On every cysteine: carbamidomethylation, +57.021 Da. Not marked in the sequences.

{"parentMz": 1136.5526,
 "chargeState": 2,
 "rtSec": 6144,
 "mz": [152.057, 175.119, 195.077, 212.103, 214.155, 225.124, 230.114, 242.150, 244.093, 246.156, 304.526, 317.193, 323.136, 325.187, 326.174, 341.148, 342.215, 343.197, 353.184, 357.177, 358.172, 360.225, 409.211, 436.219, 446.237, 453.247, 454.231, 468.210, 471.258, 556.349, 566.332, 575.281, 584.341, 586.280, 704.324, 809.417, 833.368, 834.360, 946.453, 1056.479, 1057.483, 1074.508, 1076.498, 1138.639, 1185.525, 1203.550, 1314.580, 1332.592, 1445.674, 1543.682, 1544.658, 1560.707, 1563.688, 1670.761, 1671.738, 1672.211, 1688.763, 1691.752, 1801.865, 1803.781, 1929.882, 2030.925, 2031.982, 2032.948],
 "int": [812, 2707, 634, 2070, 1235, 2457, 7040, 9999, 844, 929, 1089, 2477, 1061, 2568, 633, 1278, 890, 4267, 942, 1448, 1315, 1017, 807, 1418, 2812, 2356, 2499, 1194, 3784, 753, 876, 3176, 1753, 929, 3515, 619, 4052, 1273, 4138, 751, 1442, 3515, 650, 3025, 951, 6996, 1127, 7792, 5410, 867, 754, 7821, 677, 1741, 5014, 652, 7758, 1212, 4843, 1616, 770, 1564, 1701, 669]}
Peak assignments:
y_1 +R: 175.119
y_2 +A: 246.156
y_3 +A: 317.193
y_4 +E: 446.237
y_5 +E: 575.281
y_6 +E: 704.324
y_7 +E: 833.368
y_8 +L: 946.453
y_9 +Q: 1074.508
y_10 +E: 1203.550
y_11 +E: 1332.592
y_12 +L: 1445.674
y_13 +D: 1560.707
y_14 +Q: 1688.763
y_15 +I: 1801.865
b_2 +LQ: 242.150
b_3 +T: 343.197
b_4 +Q: 471.258
b_5 +I: 584.341
y_9-NH3: 1057.483
y_11-H2O: 1314.580
y_13-NH3: 1543.682
y_14-H2O: 1670.761
y_14-NH3: 1671.738
b_2-NH3: 225.124
b_3-H2O: 325.187
b_3-NH3: 326.174
b_4-H2O: 453.247
b_4-NH3: 454.231
b_5-H2O: 566.332
b_7-H2O: 809.417
a_2: 214.155
a_5: 556.349
int QT-H2O: 212.103
int QT: 230.114
int QD: 244.093
int IQD: 357.177
int QTQ: 358.172
Peptide: LQTQIQDLEEQLEEEEAAR (high, 99%)
Formula: C94H154N26O39; Monoisotopic mass: 2271.0866 Da; Backbone bonds with an ion: 17 of 18; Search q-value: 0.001; Measured neutral mass: 2271.091 Da

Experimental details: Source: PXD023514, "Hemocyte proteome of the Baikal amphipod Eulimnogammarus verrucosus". Recorded for this sample: organism: Eulimnogammarus verrucosus; material: hemocytes. Digestion protease: trypsin. The instrument in this experiment was Q Exactive.